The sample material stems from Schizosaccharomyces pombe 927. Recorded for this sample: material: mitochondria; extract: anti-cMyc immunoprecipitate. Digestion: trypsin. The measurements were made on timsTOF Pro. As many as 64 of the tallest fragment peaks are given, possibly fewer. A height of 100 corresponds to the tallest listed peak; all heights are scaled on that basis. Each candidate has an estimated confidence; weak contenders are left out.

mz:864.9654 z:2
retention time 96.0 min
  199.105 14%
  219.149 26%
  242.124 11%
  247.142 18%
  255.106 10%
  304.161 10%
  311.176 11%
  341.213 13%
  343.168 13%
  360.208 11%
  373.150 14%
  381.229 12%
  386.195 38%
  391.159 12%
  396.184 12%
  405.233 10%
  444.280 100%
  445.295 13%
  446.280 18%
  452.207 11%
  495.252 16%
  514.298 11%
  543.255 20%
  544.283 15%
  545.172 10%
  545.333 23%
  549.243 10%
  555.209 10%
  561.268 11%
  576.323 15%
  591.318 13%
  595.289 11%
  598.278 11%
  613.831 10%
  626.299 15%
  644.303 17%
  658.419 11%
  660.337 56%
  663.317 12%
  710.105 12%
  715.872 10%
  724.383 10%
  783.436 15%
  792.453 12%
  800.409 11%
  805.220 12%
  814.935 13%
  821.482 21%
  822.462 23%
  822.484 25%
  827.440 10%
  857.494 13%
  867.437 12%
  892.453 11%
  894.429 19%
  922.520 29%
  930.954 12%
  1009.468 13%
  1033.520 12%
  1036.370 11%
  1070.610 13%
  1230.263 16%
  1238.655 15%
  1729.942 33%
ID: FVEGGGLFTYLTPSLK [0.90]
Elemental formula: C83H125N17O23
Explained intensity: 27%
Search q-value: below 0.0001
Protein match: Protein adenylyltransferase SelO, mitochondrial (SPAC20G4.05c, O13890)
Residues: 43-58
Protein's organism: Schizosaccharomyces pombe
Measured neutral mass: 1727.916 Da
Labelled peaks:
444.280 y4
545.333 y5
658.419 y6
821.482 y7
922.520 y8
247.142 b2
660.337 b7
219.149 a2